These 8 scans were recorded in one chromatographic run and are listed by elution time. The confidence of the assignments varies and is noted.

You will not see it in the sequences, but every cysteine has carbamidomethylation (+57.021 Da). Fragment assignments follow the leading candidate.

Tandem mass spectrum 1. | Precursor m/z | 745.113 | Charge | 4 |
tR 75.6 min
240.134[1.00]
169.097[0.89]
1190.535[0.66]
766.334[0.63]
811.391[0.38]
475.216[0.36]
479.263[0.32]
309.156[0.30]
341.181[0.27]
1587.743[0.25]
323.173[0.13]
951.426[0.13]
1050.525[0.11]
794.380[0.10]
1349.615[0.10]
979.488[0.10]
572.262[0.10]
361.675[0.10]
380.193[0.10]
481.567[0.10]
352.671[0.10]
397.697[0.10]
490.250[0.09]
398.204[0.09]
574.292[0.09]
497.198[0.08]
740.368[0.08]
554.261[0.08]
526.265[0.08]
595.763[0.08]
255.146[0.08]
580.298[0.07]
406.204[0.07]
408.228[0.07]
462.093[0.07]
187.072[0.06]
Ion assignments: no ion series assigned
Possible sequences: unassigned
Measured neutral mass: 2976.423 Da

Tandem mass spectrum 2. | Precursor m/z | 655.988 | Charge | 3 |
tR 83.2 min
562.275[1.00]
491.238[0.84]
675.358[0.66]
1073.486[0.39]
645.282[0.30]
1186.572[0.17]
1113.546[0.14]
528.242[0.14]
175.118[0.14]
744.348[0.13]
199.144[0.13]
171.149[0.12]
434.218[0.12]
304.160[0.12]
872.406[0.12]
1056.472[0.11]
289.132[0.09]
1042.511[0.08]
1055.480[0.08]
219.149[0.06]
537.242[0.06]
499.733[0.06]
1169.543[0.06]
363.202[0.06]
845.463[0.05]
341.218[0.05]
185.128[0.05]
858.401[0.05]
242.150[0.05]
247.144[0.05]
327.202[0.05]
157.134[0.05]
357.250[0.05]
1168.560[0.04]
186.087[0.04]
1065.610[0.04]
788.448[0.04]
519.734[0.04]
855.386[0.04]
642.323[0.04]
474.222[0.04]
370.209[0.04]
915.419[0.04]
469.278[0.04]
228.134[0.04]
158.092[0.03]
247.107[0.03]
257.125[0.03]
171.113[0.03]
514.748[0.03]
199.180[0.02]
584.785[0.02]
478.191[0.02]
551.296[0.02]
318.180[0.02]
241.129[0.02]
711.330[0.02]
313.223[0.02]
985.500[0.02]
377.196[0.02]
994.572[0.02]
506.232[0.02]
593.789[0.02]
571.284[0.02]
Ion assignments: no ion series assigned
Possible sequences: no confident match
Measured neutral mass: 1964.942 Da
Several fragments fit a peptide of similar m/z: VVAGLQVPEDER (2+), giving 175.118 y1, 199.144 b2, 304.160 y2, 327.202 b4, 645.282 y5, 744.348 y6, 872.406 y7, 985.500 y8, 1042.511 y9

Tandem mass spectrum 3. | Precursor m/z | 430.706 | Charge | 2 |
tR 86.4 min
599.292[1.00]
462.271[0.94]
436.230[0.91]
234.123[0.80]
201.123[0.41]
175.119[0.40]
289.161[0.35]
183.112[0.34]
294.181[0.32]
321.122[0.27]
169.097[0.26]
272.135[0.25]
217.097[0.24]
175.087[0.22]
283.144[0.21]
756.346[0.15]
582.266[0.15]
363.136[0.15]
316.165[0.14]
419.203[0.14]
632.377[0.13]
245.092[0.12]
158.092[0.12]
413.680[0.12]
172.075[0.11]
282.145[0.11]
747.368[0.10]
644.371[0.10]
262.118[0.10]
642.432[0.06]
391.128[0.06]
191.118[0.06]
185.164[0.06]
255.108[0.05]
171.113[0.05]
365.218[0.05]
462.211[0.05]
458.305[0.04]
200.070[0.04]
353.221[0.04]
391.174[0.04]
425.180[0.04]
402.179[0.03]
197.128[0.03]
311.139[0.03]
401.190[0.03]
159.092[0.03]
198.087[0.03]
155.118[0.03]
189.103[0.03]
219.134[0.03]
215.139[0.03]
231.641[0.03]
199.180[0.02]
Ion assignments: no ion series assigned
Possible sequences: unassigned
Measured neutral mass: 859.397 Da

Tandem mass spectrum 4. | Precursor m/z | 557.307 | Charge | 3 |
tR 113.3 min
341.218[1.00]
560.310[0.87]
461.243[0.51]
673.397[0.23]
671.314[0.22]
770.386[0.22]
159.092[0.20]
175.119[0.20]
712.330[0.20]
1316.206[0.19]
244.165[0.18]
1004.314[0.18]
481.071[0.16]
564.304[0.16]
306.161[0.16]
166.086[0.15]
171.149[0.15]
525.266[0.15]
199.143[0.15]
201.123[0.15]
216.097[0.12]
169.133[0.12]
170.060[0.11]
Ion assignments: 341.218 int IVQ, 560.310 y4, 673.397 y5, 671.314 b6, 770.386 b7, 159.092 W immonium, 175.119 y1
Possible sequences:
- WGNAEIVQVLEKQR (80%)
Measured neutral mass: 1668.899 Da

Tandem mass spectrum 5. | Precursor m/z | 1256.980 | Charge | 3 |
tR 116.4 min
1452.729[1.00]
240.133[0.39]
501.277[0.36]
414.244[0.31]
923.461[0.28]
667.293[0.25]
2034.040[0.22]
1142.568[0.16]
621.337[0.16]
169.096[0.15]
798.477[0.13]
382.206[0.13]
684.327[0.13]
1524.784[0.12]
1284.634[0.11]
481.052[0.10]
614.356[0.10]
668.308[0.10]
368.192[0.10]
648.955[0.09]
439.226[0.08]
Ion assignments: no ion series assigned
Possible sequences: not identified
Measured neutral mass: 3767.918 Da

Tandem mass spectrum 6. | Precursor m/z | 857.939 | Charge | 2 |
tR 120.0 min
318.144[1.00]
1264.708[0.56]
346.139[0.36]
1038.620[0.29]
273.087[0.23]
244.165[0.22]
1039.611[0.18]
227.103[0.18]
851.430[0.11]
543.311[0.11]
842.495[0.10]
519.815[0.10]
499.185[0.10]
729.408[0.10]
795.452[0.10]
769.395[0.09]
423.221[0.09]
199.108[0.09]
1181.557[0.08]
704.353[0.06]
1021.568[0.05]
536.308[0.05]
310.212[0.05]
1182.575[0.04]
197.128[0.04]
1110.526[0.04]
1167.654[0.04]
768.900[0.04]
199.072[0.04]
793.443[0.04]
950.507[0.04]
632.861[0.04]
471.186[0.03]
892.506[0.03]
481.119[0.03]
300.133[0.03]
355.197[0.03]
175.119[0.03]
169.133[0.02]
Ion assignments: no ion series assigned
Possible sequences: unknown
Measured neutral mass: 1713.863 Da

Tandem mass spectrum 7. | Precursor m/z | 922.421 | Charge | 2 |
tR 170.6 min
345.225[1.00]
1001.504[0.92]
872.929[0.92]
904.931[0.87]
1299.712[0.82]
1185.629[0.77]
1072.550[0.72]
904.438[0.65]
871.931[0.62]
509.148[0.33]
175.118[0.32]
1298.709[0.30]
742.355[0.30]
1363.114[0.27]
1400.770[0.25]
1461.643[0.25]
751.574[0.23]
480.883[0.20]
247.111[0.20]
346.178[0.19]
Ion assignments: no ion series assigned
Possible sequences: none found
Measured neutral mass: 1842.827 Da

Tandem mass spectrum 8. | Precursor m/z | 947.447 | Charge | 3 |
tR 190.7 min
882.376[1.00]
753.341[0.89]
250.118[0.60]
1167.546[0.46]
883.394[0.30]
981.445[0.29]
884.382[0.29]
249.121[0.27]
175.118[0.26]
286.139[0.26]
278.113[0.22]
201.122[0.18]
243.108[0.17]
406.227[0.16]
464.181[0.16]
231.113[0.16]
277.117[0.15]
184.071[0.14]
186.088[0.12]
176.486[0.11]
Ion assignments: no ion series assigned
Possible sequences: unknown
Measured neutral mass: 2839.319 Da

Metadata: Sampled organism(s): Pseudomonas aeruginosa PAO1. Sample details: material: cells; medium: M9 minimal medium; time: 16 h (mid-log phase). The proteins were cleaved with trypsin. For these measurements the instrument was Q Exactive.